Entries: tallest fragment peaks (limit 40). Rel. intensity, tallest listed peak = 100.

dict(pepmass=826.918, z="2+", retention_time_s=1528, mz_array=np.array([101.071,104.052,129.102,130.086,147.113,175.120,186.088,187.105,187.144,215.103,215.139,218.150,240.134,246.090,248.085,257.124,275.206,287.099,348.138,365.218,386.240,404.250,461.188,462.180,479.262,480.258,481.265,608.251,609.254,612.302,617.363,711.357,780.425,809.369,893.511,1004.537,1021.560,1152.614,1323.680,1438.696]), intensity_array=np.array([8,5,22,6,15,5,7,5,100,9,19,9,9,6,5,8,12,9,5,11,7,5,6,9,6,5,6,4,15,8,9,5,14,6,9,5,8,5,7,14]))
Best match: TIDGNMQLYNVEKK, 99%
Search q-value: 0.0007
Marked peaks: 187.144 = a2; 129.102 = y1-H2O; 215.139 = b2; 147.113 = y1; 1438.696 = y12; 780.425 = y6; 275.206 = y2; 893.511 = y7; 617.363 = y5; 287.099 = internal DGN; 101.071 = Imm-Q; 1021.560 = y8; 1323.680 = y11; 386.240 = y3-H2O; 246.090 = internal NM; 130.086 = y1-NH3; 404.250 = y3; 1152.614 = y9; 1004.537 = y8-NH3; 104.052 = Imm-M

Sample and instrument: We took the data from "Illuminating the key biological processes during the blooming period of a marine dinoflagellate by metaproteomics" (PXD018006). In terms of species, the sample is from Prorocentrum donghaiense. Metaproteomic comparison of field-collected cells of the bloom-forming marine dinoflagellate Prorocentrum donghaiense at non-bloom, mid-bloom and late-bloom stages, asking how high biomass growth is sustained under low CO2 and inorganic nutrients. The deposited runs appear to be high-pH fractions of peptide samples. Sample conditions: material: cells (field phytoplankton); setting: coastal sea, dinoflagellate bloom area; extract: tryptic peptides, high-pH reversed-phase fraction. The digest was prepared with trypsin. Spectra were recorded on Q Exactive HF using HCD fragmentation.